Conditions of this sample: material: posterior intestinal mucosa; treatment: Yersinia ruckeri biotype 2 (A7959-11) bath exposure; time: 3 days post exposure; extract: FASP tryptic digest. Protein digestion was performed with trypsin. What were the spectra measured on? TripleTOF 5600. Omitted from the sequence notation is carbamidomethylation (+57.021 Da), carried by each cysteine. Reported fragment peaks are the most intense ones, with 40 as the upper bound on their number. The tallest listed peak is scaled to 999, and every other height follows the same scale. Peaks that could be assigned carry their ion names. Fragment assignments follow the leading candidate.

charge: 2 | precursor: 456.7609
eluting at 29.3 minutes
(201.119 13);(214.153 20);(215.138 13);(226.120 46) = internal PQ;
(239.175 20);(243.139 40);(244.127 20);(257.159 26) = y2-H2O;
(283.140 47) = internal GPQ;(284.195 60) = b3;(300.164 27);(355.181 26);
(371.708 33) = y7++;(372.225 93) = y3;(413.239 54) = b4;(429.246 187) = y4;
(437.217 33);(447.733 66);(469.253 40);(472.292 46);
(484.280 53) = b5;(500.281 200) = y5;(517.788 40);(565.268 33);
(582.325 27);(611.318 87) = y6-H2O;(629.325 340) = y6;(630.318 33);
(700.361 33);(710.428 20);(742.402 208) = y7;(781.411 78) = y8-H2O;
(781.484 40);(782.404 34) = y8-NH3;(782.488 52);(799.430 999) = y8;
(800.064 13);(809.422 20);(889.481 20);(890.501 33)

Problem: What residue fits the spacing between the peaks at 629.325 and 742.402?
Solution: The gap equals 113.077 and corresponds to leucine or isoleucine (L/I), which has a residue mass of 113.084.

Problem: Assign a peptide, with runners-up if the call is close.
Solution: IGLEAGPQK
Reliability: confident, 99%